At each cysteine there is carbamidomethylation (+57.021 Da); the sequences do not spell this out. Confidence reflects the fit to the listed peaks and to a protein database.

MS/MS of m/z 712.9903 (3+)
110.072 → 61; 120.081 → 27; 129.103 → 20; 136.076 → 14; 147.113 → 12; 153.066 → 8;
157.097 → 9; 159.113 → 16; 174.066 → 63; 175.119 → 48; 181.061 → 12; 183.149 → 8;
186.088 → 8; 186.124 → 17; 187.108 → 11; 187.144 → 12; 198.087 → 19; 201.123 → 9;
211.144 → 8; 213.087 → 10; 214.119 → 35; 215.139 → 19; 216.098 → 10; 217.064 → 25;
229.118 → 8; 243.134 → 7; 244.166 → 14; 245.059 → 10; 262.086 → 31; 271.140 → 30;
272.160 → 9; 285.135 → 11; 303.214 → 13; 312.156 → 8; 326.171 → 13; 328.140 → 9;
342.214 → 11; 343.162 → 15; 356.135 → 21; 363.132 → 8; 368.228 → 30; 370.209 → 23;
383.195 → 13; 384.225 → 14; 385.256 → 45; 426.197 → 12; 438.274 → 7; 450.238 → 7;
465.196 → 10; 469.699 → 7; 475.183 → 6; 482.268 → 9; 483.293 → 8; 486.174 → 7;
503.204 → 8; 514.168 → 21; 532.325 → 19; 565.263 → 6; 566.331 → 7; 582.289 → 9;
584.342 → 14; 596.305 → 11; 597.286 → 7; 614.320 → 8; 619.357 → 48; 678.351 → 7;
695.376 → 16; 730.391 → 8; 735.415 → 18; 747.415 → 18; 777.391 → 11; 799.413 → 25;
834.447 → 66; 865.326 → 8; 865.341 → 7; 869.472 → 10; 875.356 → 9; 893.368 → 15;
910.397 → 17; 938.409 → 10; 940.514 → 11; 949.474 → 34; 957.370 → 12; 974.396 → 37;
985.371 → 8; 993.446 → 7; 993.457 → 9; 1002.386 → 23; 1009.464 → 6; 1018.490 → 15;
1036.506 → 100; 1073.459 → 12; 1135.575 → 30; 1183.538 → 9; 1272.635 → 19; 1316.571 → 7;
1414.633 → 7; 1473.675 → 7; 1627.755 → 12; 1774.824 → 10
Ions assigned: 175.119 [y1]; 385.256 [y3]; 532.325 [y4]; 619.357 [y5]; 747.415 [y6]; 834.447 [y7]; 949.474 [y8]; 1036.506 [y9]; 1135.575 [y10]; 1272.635 [y11]; 1627.755 [y13]; 1774.824 [y14]; 262.086 [b2]; 363.132 [b3]; 865.326 [b6]; 1002.386 [b7]; 368.228 [y3-NH3]; 730.391 [y6-NH3]; 1018.490 [y9-H2O]; 1473.675 [y12-NH3]; 198.087 [b2-CH4SO]; 245.059 [b2-NH3]; 985.371 [b7-NH3]; 974.396 [a7]; 159.113 [internal-VS-CO]; 183.149 [internal-PL-CO]; 187.108 [internal-VS]; 211.144 [internal-PL]; 216.098 [internal-NT]; 285.135 [internal-FH]; 328.140 [internal-HW[Dioxidation]-CO]; 356.135 [internal-HW[Dioxidation]]; 503.204 [internal-FHW[Dioxidation]]; 110.072 [imm(H)]; 120.081 [imm(F)]
Match: M[Oxidation]NTFHW[Dioxidation]HVSDSQSFPLR
Chance of being right: 0.90
Modified residues: oxidation on M1 and dioxidation on W6 | Calculated mass: 2135.9483 Da | Error: +0.3 ppm | Share of listed intensity explained: 50% | Cleavages seen: 13 of 16 | Measured neutral mass: 2135.949 Da

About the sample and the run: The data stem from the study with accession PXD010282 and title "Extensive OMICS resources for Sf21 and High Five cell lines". Species in the dataset: Spodoptera frugiperda and Trichoplusia ni. Experimental condition: strain: Sf21; material: cells; extract: tryptic peptides, high pH reversed-phase prefractionated; method: MaxQuant Andromeda peak list, HCD FTMS. Protease used: trypsin. Fragment peaks have been charge-reduced to 1+ wherever their charge could be determined.